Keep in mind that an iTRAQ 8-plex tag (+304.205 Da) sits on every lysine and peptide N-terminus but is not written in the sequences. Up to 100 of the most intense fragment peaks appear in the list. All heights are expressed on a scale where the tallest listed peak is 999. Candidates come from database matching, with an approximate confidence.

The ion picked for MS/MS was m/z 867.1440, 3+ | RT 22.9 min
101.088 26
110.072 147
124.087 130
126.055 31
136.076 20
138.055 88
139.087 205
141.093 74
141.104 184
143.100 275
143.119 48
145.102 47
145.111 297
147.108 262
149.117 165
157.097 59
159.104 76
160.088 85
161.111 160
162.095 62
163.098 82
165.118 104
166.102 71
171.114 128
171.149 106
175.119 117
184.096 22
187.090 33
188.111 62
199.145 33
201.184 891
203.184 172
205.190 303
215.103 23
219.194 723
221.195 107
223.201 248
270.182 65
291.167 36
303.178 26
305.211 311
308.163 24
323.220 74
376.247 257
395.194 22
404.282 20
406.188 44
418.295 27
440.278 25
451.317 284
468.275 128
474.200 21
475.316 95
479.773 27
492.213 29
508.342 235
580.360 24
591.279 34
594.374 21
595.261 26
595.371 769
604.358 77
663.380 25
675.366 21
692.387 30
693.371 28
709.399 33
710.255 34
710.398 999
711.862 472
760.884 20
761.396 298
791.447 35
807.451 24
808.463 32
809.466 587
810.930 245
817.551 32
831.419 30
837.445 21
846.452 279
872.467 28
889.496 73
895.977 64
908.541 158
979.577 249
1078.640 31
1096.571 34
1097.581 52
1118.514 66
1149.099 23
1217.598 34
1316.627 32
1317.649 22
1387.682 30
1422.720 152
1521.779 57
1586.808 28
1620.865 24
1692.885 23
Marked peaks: 451.317 (y1 +K), 508.342 (y2 +G), 595.371 (y3 +S), 710.398 (y4 +N(+0.98)), 809.466 (y5 +V), 908.541 (y6 +V), 979.577 (y7 +A), 1078.640 (y8 +V), 807.451 (y13++), 376.247 (b1 +A), 475.316 (b2 +V), 604.358 (b3 +E), 889.496 (b5 +RE), 1422.720 (b10), 711.862 (b10++), 1521.779 (b11 +V), 761.396 (b11++), 1620.865 (b12 +V), 810.930 (b12++), 846.452 (b13++ +A), 895.977 (b14++ +V), 692.387 (y4-H2O), 693.371 (y4-NH3), 791.447 (y5-H2O), 580.360 (y9-H2O++), 1692.885 (y14-H2O), 872.467 (b5-NH3), 837.445 (b13-H2O++), 143.119 (int. VA-CO), 171.114 (int. VA), 171.149 (int. VV-CO), 199.145 (int. VV), 215.103 (int. DV), 270.182 (int. VVA), 136.076 (imm(Y)), 305.211 (tag ion)
Rank 1: AVEREPYTGDVVAVVN(+0.98)SGK
Estimated probability: 0.99
PTMs: deamidation on N16; Chemical formula: C100[13C]14H187N29[15N]2O37; Calculated monoisotopic mass: 2598.4115 Da; Precursor mass error: -0.5 ppm; Explained intensity: 50%; Bonds covered: 14 of 18; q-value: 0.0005; Neutral mass: 2598.410 Da; Order taken from the database: R4-E5, Y7-D10

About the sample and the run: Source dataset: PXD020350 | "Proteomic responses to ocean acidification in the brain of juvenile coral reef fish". Species sampled: Acanthochromis polyacanthus. The sample: material: whole brain; time: juvenile, 5 weeks old; extract: protein, tryptic peptides, SCX fractionated; mixed channels: control and elevated CO2 (short-term, long-term, inter-generational) for sensitive and tolerant parental phenotypes. The peptides come from proteins digested with trypsin. Instrument used: Q Exactive HF.